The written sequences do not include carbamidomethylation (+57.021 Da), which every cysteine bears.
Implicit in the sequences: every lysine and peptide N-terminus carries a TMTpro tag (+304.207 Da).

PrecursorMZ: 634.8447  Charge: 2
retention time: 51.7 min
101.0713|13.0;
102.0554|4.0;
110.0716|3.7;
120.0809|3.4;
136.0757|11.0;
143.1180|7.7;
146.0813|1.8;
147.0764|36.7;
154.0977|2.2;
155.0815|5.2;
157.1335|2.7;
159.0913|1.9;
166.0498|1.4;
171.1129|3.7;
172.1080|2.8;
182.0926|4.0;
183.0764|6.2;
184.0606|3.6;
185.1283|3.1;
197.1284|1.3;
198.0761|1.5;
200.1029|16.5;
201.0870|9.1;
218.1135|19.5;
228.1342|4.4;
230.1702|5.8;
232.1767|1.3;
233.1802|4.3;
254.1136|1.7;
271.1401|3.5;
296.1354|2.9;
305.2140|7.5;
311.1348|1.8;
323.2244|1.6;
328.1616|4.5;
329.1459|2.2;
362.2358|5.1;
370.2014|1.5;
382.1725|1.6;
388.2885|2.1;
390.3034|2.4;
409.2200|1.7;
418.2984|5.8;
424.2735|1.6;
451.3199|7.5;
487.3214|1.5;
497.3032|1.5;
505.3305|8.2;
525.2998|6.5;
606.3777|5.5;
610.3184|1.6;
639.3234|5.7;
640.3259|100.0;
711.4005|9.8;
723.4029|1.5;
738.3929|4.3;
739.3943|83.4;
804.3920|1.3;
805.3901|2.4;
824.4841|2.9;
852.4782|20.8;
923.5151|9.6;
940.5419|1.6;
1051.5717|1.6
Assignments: 147.0764 (y1); 218.1135 (y2); 362.2358 (b1); 525.2998 (b2); 640.3259 (b3); 739.3943 (b4); 852.4782 (b5); 923.5151 (b6); 1051.5717 (b7); 200.1029 (y2-H2O); 201.0870 (y2-NH3); 328.1616 (y3-H2O); 329.1459 (y3-NH3); 497.3032 (a2); 711.4005 (a4); 824.4841 (a5); 157.1335 (int(IA-CO)); 185.1283 (int(IA)); 271.1401 (int(AQA)); 101.0713 (Q immonium); 136.0757 (Y immonium); 305.2140 (intact tag)
Call: GYDVIAQAQ
Reliability: firm
Modified residues: only the fixed ones
Chemical formula: C50[13C]7H90N12[15N]2O18
Error: +1.2 ppm
Intensity explained: 73%
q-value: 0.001
Neutral mass: 1267.675 Da
Specificity: one end was not made by the enzyme

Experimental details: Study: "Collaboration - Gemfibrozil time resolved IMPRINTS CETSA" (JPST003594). Organism: Homo sapiens. The sample: strain: PC3; fraction: 5. Proteolysis was carried out with trypsin. Instrument: Q Exactive, HCD.